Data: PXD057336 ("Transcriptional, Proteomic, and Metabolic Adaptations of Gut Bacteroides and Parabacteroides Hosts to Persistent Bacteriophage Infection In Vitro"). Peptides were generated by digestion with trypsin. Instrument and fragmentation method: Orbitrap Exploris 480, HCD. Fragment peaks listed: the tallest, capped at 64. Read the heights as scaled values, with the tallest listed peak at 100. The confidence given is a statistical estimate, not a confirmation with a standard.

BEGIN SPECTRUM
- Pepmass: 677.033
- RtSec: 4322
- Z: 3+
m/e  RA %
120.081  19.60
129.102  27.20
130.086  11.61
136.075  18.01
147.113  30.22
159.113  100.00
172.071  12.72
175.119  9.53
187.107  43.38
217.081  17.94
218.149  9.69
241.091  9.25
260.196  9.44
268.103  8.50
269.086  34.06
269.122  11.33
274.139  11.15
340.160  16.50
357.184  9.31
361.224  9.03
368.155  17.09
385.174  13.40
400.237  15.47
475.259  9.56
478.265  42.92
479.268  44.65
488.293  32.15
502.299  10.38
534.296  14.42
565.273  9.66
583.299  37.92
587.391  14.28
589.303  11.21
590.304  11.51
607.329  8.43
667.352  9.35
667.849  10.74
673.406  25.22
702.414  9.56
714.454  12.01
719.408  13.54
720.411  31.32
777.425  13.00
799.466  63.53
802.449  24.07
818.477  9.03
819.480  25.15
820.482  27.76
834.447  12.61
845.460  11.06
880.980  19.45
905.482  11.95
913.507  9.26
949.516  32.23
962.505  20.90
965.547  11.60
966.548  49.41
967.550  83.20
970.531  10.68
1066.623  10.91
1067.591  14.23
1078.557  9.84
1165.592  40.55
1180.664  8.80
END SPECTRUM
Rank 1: QGHIEIVGAGPGNPDLISVR [0.99]
Mods: none | Calculated mass: 2028.0752 Da | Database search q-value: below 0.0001 | Precursor neutral mass: 2028.077 Da
Assignments:
  175.119 y1
  269.122 internal-PGN
  400.237 y7²⁺
  534.296 y10²⁺
  565.273 b5
  587.391 y5
  702.414 y6
  777.425 b7
  799.466 y7
  834.447 b8
  845.460 y17-NH3²⁺
  905.482 b9
  913.507 y8
  962.505 b10
  970.531 y9
  1067.591 y10